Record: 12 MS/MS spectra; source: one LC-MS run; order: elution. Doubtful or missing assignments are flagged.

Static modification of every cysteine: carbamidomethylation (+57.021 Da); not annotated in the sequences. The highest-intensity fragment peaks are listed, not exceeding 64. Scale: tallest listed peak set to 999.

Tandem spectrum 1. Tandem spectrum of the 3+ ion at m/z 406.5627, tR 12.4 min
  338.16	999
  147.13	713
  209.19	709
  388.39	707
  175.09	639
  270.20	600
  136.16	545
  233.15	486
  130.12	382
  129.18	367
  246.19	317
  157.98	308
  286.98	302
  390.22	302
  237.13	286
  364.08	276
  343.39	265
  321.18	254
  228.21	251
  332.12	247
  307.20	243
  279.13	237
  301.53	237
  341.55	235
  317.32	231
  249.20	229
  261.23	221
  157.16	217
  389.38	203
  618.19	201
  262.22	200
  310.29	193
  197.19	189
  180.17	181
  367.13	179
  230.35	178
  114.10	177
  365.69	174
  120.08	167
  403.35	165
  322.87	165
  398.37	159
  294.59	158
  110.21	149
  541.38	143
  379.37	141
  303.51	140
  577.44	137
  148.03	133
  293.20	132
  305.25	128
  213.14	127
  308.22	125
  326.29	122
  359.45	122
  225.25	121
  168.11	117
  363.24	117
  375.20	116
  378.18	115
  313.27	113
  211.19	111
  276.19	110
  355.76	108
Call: not identified
Neutral mass: 1216.666 Da

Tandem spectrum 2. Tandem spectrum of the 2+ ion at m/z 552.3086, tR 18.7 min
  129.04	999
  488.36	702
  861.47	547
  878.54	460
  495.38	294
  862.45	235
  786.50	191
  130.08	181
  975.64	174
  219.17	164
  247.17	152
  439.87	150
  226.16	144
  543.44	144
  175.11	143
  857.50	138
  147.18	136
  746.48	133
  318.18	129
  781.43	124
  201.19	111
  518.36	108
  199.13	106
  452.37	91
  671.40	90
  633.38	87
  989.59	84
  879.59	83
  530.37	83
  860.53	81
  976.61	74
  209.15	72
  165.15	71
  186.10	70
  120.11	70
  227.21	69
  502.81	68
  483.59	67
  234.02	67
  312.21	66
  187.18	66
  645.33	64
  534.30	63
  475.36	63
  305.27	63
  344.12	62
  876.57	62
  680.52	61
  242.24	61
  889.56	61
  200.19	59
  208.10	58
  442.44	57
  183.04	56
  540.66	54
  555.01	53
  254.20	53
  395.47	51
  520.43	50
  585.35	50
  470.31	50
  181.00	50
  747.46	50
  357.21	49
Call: QPLIDFKDK
ID confidence: uncertain
Other possibilities: IKDIDITER with an M+1 precursor (outside chance)
Neutral mass: 1102.603 Da
Matched peaks for the leading candidate: 147.18 = y1 | 878.54 = y7 | 439.87 = y7 2+ | 975.64 = y8 | 488.36 = y8 2+ | 226.16 = b2 | 452.37 = b4 | 129.04 = y1-H2O | 520.43 = y4-NH3 | 860.53 = y7-H2O | 861.47 = y7-NH3 | 208.10 = b2-H2O | 209.15 = b2-NH3 | 543.44 = parent-H2O 2+ | 120.11 = imm F | 862.45 = y7-NH3 isotope | 879.59 = y7 isotope | 976.61 = y8 isotope

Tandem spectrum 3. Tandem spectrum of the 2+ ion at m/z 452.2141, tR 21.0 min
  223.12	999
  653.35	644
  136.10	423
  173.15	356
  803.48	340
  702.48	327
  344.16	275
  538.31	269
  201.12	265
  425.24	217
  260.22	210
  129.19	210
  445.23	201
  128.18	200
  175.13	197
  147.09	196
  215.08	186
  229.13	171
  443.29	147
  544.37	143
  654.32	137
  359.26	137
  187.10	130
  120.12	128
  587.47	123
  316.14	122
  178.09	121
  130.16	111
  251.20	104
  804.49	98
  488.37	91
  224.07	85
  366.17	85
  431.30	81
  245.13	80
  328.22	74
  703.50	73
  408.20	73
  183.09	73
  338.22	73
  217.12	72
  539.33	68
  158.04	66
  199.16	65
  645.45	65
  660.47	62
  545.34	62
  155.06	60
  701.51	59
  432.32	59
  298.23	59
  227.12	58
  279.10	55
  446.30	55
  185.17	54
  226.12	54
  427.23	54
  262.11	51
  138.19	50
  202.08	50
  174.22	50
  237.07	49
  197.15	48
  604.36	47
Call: SYDIYSR
ID confidence: probable
Other possibilities: none
Mods: none
Neutral mass: 902.414 Da
Matched peaks: 175.13 = y1 | 262.11 = y2 | 425.24 = y3 | 538.31 = y4 | 653.35 = y5 | 251.20 = b2 | 366.17 = b3 | 158.04 = y1-NH3 | 245.13 = y2-NH3 | 408.20 = y3-NH3 | 223.12 = a2 | 338.22 = a3 | 443.29 = parent-H2O 2+ | 136.10 = imm Y | 539.33 = y4 isotope | 654.32 = y5 isotope

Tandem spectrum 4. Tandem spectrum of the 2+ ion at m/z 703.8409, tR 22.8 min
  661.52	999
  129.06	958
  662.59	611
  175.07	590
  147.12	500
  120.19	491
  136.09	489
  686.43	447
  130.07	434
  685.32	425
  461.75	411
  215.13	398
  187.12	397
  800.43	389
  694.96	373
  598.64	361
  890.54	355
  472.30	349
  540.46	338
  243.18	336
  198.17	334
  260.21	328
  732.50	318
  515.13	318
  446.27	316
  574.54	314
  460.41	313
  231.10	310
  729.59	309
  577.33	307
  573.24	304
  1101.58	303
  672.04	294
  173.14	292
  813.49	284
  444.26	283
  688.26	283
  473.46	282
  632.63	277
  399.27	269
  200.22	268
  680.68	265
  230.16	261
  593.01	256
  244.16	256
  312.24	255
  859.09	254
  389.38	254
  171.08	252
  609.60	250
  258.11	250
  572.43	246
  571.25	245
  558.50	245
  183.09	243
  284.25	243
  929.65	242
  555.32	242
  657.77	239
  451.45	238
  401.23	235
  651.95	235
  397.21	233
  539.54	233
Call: not identified
Neutral mass: 1405.667 Da

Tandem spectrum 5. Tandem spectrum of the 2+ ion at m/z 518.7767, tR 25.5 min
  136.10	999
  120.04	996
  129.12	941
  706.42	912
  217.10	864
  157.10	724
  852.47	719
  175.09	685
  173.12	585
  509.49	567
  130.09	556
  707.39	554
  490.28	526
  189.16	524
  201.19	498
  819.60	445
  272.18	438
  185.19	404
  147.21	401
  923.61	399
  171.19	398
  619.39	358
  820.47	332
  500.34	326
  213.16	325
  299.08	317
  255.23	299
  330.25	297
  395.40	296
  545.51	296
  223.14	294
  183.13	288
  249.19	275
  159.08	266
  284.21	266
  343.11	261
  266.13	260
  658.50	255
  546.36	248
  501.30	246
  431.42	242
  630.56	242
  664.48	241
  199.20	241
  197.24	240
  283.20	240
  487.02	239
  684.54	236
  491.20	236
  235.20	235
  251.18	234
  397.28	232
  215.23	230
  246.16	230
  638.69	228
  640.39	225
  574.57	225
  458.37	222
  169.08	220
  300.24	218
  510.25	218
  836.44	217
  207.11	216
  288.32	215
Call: ISFYELHK
ID confidence: probable
Other possibilities: none
Mods: none
Neutral mass: 1035.539 Da
Matched peaks: 147.21 = y1 | 284.21 = y2 | 397.28 = y3 | 836.44 = y6 | 923.61 = y7 | 201.19 = b2 | 640.39 = b5 | 129.12 = y1-H2O | 183.13 = b2-H2O | 330.25 = b3-H2O | 173.12 = a2 | 120.04 = imm F | 136.10 = imm Y

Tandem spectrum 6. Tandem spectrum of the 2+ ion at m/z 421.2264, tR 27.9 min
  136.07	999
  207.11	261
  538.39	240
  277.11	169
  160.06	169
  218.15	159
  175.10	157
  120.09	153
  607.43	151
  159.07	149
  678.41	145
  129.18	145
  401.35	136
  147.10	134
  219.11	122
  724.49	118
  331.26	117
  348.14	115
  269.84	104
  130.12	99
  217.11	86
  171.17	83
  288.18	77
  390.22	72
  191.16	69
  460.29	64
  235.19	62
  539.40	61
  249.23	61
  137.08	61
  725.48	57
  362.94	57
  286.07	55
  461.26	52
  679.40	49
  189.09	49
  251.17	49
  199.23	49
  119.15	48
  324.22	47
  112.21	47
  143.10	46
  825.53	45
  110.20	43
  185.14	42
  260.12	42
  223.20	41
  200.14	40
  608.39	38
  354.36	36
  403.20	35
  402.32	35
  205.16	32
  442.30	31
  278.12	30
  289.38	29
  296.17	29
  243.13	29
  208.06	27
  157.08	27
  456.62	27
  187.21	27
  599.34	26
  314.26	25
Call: not identified
Neutral mass: 840.438 Da

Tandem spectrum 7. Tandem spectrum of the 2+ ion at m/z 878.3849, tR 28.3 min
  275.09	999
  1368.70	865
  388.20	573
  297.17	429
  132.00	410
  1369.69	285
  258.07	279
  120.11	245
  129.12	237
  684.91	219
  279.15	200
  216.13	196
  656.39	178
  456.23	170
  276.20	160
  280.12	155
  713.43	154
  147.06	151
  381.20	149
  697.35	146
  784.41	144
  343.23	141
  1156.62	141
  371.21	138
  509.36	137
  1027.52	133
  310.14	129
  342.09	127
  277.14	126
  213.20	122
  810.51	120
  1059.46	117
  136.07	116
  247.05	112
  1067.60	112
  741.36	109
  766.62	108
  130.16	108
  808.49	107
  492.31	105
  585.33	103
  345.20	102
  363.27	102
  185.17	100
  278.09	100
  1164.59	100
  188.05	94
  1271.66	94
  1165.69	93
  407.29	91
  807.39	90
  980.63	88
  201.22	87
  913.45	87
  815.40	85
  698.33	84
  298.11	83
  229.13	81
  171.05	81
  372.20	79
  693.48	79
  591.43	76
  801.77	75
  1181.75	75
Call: NCLPDENEQFQAYK
ID confidence: secure
Other possibilities: none
Mods: only the fixed ones
Neutral mass: 1754.755 Da
Matched peaks: 147.06 = y1 | 310.14 = y2 | 381.20 = y3 | 509.36 = y4 | 656.39 = y5 | 784.41 = y6 | 913.45 = y7 | 1027.52 = y8 | 1156.62 = y9 | 1271.66 = y10 | 1368.70 = y11 | 684.91 = y11 2+ | 741.36 = y12 2+ | 275.09 = b2 | 388.20 = b3 | 129.12 = y1-H2O | 363.27 = y3-H2O | 492.31 = y4-NH3 | 258.07 = b2-NH3 | 371.21 = b3-NH3 | 247.05 = a2 | 120.11 = imm F | 136.07 = imm Y | 1369.69 = y11 isotope

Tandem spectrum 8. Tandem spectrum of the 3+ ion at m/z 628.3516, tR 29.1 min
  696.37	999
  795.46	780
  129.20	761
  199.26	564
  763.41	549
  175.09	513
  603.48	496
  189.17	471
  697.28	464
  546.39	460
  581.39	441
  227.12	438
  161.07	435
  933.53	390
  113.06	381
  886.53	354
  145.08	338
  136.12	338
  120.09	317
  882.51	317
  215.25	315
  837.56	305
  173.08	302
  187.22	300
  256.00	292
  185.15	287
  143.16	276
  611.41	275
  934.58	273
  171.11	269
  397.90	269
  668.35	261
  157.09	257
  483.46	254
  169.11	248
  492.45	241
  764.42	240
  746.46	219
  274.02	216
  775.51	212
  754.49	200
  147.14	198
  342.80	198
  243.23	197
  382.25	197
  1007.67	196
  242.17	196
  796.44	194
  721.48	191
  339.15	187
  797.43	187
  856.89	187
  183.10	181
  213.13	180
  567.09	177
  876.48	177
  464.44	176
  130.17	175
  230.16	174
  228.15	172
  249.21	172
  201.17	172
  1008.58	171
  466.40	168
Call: ILIKPGNTLGICGPTGSGK
ID confidence: secure
Other possibilities: none
Mods: only the fixed ones
Neutral mass: 1882.033 Da
Matched peaks: 147.14 = y1 | 546.39 = y6 | 603.48 = y7 | 763.41 = y8 | 382.25 = y8 2+ | 876.48 = y9 | 933.53 = y10 | 227.12 = b2 | 837.56 = b8 | 1007.67 = b10 | 129.20 = y1-H2O | 199.26 = a2 | 764.42 = y8 isotope | 934.58 = y10 isotope

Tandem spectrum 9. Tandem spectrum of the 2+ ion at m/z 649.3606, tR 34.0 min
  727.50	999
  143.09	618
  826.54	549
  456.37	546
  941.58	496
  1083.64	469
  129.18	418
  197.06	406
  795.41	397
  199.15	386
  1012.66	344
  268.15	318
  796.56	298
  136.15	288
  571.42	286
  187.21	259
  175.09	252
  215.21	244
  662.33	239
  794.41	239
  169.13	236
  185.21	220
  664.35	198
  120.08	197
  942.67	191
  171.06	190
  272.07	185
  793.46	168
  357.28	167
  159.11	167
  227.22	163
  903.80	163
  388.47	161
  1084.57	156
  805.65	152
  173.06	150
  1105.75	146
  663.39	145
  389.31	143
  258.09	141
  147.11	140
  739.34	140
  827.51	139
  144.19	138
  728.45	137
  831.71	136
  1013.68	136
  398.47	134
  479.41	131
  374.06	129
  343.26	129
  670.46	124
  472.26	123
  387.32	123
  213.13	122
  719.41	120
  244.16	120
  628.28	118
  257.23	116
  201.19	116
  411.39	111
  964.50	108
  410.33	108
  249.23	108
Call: not identified
Neutral mass: 1296.707 Da

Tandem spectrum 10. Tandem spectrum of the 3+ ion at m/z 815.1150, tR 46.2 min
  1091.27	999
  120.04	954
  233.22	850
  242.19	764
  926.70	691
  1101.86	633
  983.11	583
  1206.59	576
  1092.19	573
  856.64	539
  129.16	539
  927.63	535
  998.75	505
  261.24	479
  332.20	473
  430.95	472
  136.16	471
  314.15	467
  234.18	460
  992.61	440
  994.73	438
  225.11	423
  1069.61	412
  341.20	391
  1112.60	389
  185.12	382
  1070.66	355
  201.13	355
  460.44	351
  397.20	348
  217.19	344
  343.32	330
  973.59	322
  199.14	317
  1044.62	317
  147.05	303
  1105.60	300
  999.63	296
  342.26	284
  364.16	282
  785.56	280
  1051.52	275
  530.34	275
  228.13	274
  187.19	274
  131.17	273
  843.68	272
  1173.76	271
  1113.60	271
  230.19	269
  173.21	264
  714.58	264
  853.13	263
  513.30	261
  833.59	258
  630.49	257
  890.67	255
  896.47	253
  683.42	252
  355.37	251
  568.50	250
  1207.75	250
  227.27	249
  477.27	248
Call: IQTLGLIQGSLITLSAEGEDEKK
ID confidence: probable
Other possibilities: none
Mods: none
Neutral mass: 2442.323 Da
Matched peaks: 147.05 = y1 | 992.61 = y9 | 1105.60 = y10 | 1206.59 = y11 | 853.13 = y16 2+ | 994.73 = y19 2+ | 1051.52 = y20 2+ | 1101.86 = y21 2+ | 242.19 = b2 | 343.32 = b3 | 513.30 = b5 | 129.16 = y1-H2O | 1207.75 = y11 isotope

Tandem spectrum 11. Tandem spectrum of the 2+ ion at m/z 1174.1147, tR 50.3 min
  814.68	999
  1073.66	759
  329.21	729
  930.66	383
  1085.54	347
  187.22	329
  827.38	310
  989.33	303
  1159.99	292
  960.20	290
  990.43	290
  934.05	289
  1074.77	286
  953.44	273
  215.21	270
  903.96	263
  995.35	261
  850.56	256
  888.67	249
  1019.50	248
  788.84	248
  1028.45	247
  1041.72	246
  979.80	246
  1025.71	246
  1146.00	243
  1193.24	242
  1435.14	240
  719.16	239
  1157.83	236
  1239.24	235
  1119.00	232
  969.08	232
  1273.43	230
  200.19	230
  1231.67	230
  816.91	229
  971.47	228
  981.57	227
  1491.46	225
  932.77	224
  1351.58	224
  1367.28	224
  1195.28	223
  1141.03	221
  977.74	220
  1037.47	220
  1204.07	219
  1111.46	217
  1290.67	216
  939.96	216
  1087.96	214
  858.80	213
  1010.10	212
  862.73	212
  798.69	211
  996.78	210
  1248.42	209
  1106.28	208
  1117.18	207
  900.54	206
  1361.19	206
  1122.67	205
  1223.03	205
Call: TINIPDTVGYTVPNELSCIIK
ID confidence: probable
Other possibilities: none
Mods: only the fixed ones
Neutral mass: 2346.215 Da
Matched peaks: 862.73 = y7 | 1073.66 = y9 | 719.16 = y12 2+ | 1010.10 = y18 2+ | 215.21 = b2 | 329.21 = b3 | 187.22 = a2 | 1074.77 = y9 isotope

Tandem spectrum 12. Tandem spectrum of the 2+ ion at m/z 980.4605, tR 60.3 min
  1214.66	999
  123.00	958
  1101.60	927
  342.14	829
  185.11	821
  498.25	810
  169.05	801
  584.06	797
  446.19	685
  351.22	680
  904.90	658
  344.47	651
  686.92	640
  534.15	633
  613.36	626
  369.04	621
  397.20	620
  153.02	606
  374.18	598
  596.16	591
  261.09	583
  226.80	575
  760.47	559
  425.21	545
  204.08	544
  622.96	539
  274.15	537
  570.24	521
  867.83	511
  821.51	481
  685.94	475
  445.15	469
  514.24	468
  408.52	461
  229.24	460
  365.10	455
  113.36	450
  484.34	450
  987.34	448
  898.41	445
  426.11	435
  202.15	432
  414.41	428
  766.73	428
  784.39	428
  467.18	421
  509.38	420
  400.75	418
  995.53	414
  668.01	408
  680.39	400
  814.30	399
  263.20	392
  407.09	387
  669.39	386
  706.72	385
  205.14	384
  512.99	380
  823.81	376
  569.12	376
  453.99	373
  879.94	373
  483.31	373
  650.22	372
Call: EDSNNSVINNLFDFFGK
ID confidence: probable
Other possibilities: none
Mods: none
Neutral mass: 1958.906 Da
Matched peaks: 204.08 = y2 | 351.22 = y3 | 498.25 = y4 | 613.36 = y5 | 760.47 = y6 | 1101.60 = y9 | 1214.66 = y10 | 446.19 = b4

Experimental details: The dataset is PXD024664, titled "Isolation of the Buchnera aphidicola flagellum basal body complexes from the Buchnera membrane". organism=Buchnera aphidicola str. APS (Acyrthosiphon pisum). Tests a procedure to isolate flagellum basal body complexes from the membrane of the aphid endosymbiont Buchnera aphidicola. Samples were taken at five successive purification steps (lysate, pH 10, first spin, third spin, final pellet) and analysed by proteomics to follow the enrichment of flagellum-related proteins. Sample details: strain: APS (symbiont of Acyrthosiphon pisum); material: Buchnera cells isolated from pea aphids; host: Acyrthosiphon pisum line LSR1, 4th instar. Proteolysis was carried out with trypsin. Acquisition instrument: Orbitrap Fusion. The fragment scans are low resolution (about ±0.5 m/z).